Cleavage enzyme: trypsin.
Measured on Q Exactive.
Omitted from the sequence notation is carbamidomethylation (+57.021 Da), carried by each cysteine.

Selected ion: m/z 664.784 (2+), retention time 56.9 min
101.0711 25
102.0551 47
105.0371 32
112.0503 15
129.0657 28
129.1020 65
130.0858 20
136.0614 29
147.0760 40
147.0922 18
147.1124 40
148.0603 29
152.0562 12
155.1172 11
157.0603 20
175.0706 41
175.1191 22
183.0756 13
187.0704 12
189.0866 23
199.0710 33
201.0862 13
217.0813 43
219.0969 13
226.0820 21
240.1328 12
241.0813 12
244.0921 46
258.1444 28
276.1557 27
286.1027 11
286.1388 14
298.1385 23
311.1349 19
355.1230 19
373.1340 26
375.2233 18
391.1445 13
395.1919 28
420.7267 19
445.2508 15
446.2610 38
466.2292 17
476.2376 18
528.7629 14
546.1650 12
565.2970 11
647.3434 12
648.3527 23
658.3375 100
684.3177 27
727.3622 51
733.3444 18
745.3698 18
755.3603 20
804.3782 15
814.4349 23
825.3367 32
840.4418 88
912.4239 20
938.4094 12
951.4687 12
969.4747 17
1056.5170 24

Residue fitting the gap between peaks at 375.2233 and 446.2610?
The gap is 71.0377, which matches alanine (A), residue mass 71.0371.

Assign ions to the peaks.
147.11: y1 +K
276.16: y2 +E
375.22: y3 +V
446.26: y4 +A
658.34: y6 +PD
825.34: y7 +S(ph)
175.07: b2 +SS
391.14: b4 +SE
129.10: y1-H2O
130.09: y1-NH3
258.14: y2-H2O
727.36: y7-H3PO4
840.44: y8-H3PO4
420.73: y8-H3PO4(2+)
1056.52: y10-H3PO4
528.76: y10-H3PO4(2+)
157.06: b2-H2O
244.09: b3-H2O
373.13: b4-H2O
147.08: a2
187.07: internal-DA
189.09: internal-SE-CO
199.07: internal-SE-H2O
217.08: internal-SE
286.14: internal-DAV
102.06: Imm-E

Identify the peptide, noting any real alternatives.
{"SSSELS(ph)PDAVEK": "99%"}

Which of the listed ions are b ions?
b2 and b4.

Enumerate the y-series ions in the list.
y1, y2, y3, y4, y6 and y7.

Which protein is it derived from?
Spt5 C-terminal domain-containing protein (EGK_12403, G7NP51, Macaca mulatta), residues 1382 to 1393; it is shared, with other genes numbering 1.